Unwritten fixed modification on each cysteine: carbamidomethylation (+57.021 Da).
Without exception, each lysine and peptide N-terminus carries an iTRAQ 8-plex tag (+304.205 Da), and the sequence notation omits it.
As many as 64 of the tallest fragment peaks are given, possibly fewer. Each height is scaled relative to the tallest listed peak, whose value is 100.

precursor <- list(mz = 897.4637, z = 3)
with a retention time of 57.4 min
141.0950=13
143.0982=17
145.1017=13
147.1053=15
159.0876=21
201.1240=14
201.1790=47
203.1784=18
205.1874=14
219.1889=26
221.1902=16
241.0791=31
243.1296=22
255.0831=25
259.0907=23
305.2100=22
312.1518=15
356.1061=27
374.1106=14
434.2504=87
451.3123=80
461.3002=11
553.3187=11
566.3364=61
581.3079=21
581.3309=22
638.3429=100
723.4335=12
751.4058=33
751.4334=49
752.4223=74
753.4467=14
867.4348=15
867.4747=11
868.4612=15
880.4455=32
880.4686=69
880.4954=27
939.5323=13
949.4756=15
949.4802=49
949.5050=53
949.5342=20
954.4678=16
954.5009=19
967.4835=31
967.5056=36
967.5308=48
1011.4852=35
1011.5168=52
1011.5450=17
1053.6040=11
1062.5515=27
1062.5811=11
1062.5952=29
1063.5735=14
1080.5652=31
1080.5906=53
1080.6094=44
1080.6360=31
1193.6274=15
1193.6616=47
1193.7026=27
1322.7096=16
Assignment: EFGIESLIEEDLGSDWDK (prob. 0.99)
Calculated monoisotopic mass: 2689.3584 Da; Source protein: Patellin-3 (Ahy_B03g067309, A0A445A6E4); Precursor neutral mass: 2689.369 Da; Order taken from the database: E10-L12
Matched peaks: 201.12 = int SL | 241.08 = int EE-H2O | 259.09 = int EE | 305.21 = whole tag | 434.25 = b1 | 451.31 = y1 | 553.32 = a2 | 566.34 = y2 | 581.33 = b2 | 638.34 = b3 | 723.43 = a4 | 751.43 = b4 | 752.42 = y3 | 867.43 = y4 | 880.47 = b5 | 949.51 = b6-H2O | 954.47 = y5 | 967.51 = b6 | 1011.52 = y6 | 1062.58 = b7-H2O | 1080.59 = b7 | 1193.66 = b8 | 1322.71 = b9

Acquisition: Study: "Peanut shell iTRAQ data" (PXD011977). organism=Arachis hypogaea. Recorded for this sample: run type: fraction series; material: shell; extract: high-pH reversed-phase peptide fraction; itraq channels: mixed treatment conditions. The protease used was trypsin. Instrument: TripleTOF 5600.